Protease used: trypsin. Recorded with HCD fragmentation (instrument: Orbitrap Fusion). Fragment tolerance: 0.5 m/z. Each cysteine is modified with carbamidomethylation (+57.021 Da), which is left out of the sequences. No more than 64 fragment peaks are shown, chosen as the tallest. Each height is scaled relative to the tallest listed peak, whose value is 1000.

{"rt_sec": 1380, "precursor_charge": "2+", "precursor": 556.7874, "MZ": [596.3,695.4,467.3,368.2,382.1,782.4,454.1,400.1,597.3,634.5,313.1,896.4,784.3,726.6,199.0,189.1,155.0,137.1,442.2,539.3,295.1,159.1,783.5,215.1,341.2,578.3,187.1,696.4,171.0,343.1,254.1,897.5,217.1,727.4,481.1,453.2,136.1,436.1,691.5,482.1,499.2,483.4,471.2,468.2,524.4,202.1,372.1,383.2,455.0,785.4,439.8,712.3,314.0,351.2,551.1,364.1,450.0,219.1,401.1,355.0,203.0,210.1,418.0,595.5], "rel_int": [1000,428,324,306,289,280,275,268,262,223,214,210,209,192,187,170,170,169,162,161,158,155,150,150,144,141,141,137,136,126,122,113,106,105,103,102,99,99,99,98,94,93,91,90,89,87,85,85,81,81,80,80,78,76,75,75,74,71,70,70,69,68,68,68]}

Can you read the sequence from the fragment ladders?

The uncharged mass of the precursor at m/z 556.7874 (2+) is 1111.560 Da.

Take water plus a proton (19.018) as the start and read the y series from the C-terminus:
y(n) 155.0: +136.0 = an unresolved gap
y(n) 254.1: +99.1 = V
y(n) 368.2: +114.1 = N
y(n) 467.3: +99.1 = V
y(n) 596.3: +129.0 = E
y(n) 695.4: +99.1 = V
y(n) 782.4: +87.0 = S
y(n) 896.4: +114.0 = N
From the final y ion to the full peptide (MH+): 216.2 = a gap that fits D + T, or E + S (order open)

From a start of one proton (1.007), the b ions read from the N-terminal end:
b2 217.1: +216.1 = a gap that fits D + T, or E + S (order open)
b4 418.0: +200.9 = a gap that fits N + S (order open)

From these steps alone: <gap 216.1>NSVEVNV<gap 136.0>.

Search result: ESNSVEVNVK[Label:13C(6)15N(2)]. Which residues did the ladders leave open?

216.1 Da is ES, whose residues add up to 216.075.
136.0 Da is K[Label:13C(6)15N(2)], whose residues add up to 136.109.
Peptide mass: 1111.560 Da (calculated).

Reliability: very strong, 99%
Fragment assignments:
y1-H2O 137.1
y1 155.0
a2 189.1
b2-H2O 199.0
b2 217.1
y2 254.1
b3-H2O 313.1
y3-NH3 351.2
y3 368.2
b4-H2O 400.1
b4 418.0
y4 467.3
y4 M+1 468.2
b5-H2O 499.2
y5-H2O 578.3
y5 596.3
y5 M+1 597.3
y6 695.4
y6 M+1 696.4
y7 782.4
y7 M+1 783.5
y8 896.4
y8 M+1 897.5